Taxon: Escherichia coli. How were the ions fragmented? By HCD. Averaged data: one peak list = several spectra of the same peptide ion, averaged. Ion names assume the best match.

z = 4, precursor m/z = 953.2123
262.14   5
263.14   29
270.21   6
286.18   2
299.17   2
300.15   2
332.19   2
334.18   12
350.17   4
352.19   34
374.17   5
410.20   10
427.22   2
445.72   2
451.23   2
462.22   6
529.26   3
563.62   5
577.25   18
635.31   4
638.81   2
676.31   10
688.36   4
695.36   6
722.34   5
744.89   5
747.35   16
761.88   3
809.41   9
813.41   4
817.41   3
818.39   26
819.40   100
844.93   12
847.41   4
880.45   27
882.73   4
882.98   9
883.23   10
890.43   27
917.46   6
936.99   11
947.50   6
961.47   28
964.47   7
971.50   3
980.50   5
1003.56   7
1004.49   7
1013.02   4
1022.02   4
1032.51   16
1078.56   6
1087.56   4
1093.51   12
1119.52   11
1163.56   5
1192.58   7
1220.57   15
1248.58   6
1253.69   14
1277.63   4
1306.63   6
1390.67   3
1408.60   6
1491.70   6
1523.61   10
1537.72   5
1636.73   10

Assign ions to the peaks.
262.14 y2 +DK, 462.22 y4 +AE, 577.25 y5 +D, 676.31 y6 +V, 747.35 y7 +A, 818.39 y8 +A, 917.46 y9 +V, 1004.49 y10 +S, 1119.52 y11 +D, 1408.60 y13 +C[Carbamidomethyl]E, 1523.61 y14 +D, 529.26 b5, 947.50 b9, 638.81 b12^2 +N[Deamidated]DV, 695.36 b13^2 +I, 744.89 b14^2 +V, 809.41 b15^2 +E, 844.93 b16^2 +A, 563.62 b16^3, 880.45 b17^2 +A, 936.99 b18^2 +I, 980.50 b19^2 +S, 1087.56 b21^2 +TI, 971.50 b19-H2O^2, 1022.02 b20-H2O^2, 300.15 int(VEA)

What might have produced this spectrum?
- IGKDDPAHIN[Deamidated]DVIVEAAISTILDC[Carbamidomethyl]EDSVAAVDAEDK: 99%

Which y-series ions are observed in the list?
y2, y4, y5, y6, y7, y8, y9, y10, y11, y13 and y14.

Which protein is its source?
Malate synthase G (glcB, P37330), residues 248 to 283.